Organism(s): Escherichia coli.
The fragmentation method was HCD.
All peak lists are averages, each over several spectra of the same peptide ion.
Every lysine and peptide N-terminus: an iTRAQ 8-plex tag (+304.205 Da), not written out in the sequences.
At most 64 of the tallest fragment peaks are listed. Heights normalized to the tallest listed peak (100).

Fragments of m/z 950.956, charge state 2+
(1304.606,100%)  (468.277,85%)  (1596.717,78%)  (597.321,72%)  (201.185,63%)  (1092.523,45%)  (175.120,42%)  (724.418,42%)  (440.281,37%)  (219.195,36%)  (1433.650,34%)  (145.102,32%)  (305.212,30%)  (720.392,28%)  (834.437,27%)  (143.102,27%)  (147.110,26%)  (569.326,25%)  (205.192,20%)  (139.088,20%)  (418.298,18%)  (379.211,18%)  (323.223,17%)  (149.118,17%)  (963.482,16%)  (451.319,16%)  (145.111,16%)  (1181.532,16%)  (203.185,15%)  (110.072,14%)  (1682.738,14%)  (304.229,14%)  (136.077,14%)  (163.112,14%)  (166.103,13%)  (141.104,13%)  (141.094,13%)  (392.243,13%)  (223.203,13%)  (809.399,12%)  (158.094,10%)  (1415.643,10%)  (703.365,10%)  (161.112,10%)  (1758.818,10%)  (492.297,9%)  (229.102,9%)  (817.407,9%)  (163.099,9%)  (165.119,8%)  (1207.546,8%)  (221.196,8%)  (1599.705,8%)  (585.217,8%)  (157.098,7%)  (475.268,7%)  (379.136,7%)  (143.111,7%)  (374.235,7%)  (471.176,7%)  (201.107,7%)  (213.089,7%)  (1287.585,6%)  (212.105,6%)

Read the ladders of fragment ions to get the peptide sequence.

The 2+ precursor ion, m/z 950.956, has neutral mass 1899.897 Da.

y series, C-terminal end first, starting from the mass of water plus a proton (19.018):
y1 175.120: +156.102 = R
y3 379.211: +204.091 = possibly F + G
y4 492.297: +113.086 = L/I
y6 720.392: +228.095 = possibly D + L/I, or E + V, or M + P, or N + N
y7 834.437: +114.045 = N
y8 963.482: +129.045 = E
y9 1092.523: +129.041 = E
y10 1207.546: +115.023 = D
y11 1304.606: +97.060 = P
y12 1433.650: +129.044 = E
Final y -> MH+: 467.25 = Y with the terminal +304.21

Series: b; read from: N-terminus; start: a proton (1.007):
b1 468.277: +467.270 = Y with the terminal +304.21
b2 597.321: +129.044 = E
b4 809.399: +212.078 = possibly D + P
b 1181.532: +372.133 = a gap of unknown composition

From these steps alone: YEPDEEN<gap 228.095>L<gap 204.091>R. Leu and Ile weigh the same, so both are written L.

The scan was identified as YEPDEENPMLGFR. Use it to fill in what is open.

The gap of 228.095 is PM, calculated 228.093.
The gap of 204.091 is GF, calculated 204.090.
Peptide mass: 1899.898 Da (calculated).

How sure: 99%
Fragment matches:
y11 1304.61
b1 468.28
b2 597.32
y9 1092.52
y1 175.12
a1 440.28
y12 1433.65
cleaved tag 305.21
y6 720.39
y7 834.44
a2 569.33
y3 379.21
y8 963.48
b7 1181.53
imm. Y 136.08
b4 809.40
y1-NH3 158.09
y12-H2O 1415.64
y6-NH3 703.37
y4 492.30
int(PM) 229.10
y7-NH3 817.41
y10 1207.55
int(PDEEN) 585.22
y4-NH3 475.27
int(EPDE) 471.18
int(PM-CO) 201.11
int(PD) 213.09
y11-NH3 1287.59
int(NP) 212.11